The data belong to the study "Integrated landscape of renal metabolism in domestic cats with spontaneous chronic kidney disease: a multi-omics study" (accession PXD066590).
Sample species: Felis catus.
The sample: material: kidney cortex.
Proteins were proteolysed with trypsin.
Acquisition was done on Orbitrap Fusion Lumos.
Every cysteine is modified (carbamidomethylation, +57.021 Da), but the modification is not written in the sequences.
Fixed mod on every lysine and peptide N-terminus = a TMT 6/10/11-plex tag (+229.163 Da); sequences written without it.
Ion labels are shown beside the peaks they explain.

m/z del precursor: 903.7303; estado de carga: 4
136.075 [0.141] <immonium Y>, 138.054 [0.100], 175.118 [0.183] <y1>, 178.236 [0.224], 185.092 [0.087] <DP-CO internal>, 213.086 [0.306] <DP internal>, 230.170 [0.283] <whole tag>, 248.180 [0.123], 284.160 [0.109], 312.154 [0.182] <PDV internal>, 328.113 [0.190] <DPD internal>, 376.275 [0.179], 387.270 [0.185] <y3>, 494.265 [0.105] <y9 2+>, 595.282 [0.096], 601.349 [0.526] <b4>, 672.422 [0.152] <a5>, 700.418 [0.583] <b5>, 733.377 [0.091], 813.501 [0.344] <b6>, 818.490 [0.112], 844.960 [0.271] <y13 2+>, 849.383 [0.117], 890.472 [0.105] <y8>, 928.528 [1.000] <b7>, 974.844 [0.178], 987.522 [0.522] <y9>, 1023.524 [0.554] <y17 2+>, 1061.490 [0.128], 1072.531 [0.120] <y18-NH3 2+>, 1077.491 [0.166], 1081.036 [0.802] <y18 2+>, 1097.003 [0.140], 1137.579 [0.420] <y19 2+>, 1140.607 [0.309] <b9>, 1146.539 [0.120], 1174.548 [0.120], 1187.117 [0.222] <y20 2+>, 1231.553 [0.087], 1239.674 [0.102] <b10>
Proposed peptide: SLGNVIDPDVVIN[+0.9840]GGQDQSKEPPYGADVLR (confidence 90%)
Calculated monoisotopic mass: 3610.8885 Da; Precursor mass error: +1.0 ppm; Share of listed intensity explained: 79%; Order not fixed by the main ion series: S1-N4, P8-D9, G14-D17, Q18-E21, P23-D27, V28-L29